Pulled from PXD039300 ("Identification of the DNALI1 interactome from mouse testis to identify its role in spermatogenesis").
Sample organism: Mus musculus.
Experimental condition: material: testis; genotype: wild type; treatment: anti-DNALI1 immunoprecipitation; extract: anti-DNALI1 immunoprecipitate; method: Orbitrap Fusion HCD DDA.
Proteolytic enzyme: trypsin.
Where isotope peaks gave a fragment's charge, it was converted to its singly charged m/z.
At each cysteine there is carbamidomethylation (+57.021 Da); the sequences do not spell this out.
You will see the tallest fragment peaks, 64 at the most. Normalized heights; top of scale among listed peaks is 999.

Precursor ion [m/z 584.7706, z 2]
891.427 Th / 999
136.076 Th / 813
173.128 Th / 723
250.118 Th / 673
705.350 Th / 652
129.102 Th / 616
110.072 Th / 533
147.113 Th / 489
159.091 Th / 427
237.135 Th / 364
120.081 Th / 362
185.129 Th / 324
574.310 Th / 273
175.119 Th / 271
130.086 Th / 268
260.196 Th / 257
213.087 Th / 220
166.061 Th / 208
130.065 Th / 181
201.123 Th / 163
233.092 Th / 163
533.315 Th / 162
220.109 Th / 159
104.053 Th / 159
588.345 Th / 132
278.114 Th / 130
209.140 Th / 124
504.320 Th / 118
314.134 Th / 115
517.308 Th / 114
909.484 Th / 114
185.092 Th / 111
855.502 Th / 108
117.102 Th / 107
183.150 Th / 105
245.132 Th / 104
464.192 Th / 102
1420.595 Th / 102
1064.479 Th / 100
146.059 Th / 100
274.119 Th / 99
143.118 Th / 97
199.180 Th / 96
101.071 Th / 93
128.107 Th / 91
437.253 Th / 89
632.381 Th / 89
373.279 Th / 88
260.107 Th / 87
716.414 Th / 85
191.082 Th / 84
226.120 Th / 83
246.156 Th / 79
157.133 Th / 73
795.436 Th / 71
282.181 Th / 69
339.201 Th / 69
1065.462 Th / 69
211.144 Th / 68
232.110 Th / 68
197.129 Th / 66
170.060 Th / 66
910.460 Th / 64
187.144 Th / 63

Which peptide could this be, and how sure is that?
NYWMNWVR, 95%

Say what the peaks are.
104.05 = Imm-M | 136.08 = Imm-Y | 159.09 = Imm-W | 175.12 = y1 | 250.12 = a2 | 278.11 = b2 | 464.19 = b3 | 574.31 = y4 | 705.35 = y5 | 891.43 = y6

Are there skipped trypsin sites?
No missed cleavages.

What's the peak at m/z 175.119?
The ion y1 accounts for m/z 175.119: the last residue (R), charge 1+.

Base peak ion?
At m/z 891.427: y6, corresponding to the last 6 residues (WMNWVR), charge 1+.

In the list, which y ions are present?
y1, y4, y5 and y6.